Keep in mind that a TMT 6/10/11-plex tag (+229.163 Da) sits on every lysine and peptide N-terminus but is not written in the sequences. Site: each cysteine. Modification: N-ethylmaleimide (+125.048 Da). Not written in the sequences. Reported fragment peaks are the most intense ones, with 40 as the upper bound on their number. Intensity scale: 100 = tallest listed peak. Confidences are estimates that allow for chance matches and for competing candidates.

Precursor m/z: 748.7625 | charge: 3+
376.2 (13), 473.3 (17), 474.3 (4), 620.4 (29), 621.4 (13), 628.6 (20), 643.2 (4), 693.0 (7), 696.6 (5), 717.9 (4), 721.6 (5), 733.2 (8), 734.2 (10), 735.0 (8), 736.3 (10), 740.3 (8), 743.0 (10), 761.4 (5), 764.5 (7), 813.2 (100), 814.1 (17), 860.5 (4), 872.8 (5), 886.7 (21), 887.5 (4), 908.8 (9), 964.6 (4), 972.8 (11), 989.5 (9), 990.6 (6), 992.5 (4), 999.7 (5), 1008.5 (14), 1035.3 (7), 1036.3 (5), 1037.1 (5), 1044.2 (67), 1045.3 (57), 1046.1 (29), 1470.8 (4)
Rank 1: AQGFQVEYKDFPK, 0.99
Mods: only the fixed ones | Chemical formula: C97[13C]12H165N20[15N]3O27 | Calculated mass: 2243.2559 Da | Intensity explained: 47% | Cleavages seen: 8 of 12 | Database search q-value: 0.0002 | Protein: Double-stranded RNA-binding protein Staufen homolog 1 (Stau1, Q9Z108) | Location: 409-421 | Taxon: Mus musculus | Stretches of unproven order: G3-Q5, Y8-D10
Peak assignments:
376.2  y1
473.3  y2
474.3  y2 13C
620.4  y3
621.4  y3 13C
628.6  y6++
693.0  y7++
761.4  b5
813.2  b10++
860.5  b6
886.7  b11++
908.8  y11++
972.8  y12++
989.5  b7
990.6  b7 13C

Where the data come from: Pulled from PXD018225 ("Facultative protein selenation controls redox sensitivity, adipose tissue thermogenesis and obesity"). Sample from Mus musculus. Digest: trypsin. Precursors were fragmented using CID; instrument: LTQ Orbitrap Velos. Fragment m/z values are accurate only to about 0.5.